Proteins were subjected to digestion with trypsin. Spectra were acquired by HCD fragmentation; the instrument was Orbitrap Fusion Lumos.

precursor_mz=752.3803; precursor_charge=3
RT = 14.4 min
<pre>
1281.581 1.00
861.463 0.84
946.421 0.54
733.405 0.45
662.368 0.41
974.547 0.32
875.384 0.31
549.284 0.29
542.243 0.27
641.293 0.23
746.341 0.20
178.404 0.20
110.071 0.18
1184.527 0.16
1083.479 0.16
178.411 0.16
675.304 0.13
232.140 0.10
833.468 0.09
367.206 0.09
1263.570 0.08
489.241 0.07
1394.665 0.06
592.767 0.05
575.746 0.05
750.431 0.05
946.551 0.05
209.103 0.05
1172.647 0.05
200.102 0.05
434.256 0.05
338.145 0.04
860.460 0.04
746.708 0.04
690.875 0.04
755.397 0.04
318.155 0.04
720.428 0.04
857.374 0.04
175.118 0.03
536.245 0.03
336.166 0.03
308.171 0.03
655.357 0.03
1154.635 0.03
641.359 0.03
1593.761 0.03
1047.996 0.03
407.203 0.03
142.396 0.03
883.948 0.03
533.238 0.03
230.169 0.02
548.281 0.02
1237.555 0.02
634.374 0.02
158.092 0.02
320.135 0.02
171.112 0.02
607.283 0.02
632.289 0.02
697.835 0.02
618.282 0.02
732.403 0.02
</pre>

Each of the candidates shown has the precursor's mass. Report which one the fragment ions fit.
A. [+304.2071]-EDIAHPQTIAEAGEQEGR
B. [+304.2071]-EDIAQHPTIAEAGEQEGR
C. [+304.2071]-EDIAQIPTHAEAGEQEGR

The answer is C, [+304.2071]-EDIAQIPTHAEAGEQEGR. Per candidate, the matched b and y ions number 18 for A, 21 for B and 28 for C.

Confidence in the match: 0.99
Marked peaks:
110.07 → H immonium
158.09 → y1-17
175.12 → y1
200.10 → int. AQ
209.10 → int. HA
232.14 → y2
318.16 → int. PTH-18
320.14 → int. HAE-18
336.17 → int. PTH
338.15 → int. HAE
407.20 → int. PTHA
434.26 → b1
489.24 → y4
533.24 → y10-18^2
536.25 → int. PTHAE
542.24 → y10^2
549.28 → b2
592.77 → y11^2
607.28 → int. PTHAEA
618.28 → y5
632.29 → y12-18^2
634.37 → a3
641.29 → y12^2
655.36 → b9^2
662.37 → b3
675.30 → y6
690.88 → b10^2
697.84 → y13^2
733.41 → b4
746.34 → y7
746.71 → parent-17^3
755.40 → b11^2
833.47 → a5
857.37 → y8-18
861.46 → b5
875.38 → y8
883.95 → b14^2
946.42 → y9
946.55 → a6
974.55 → b6
1083.48 → y10
1154.64 → b8-18
1172.65 → b8
1184.53 → y11
1263.57 → y12-18
1281.58 → y12
1394.67 → y13
1593.76 → y15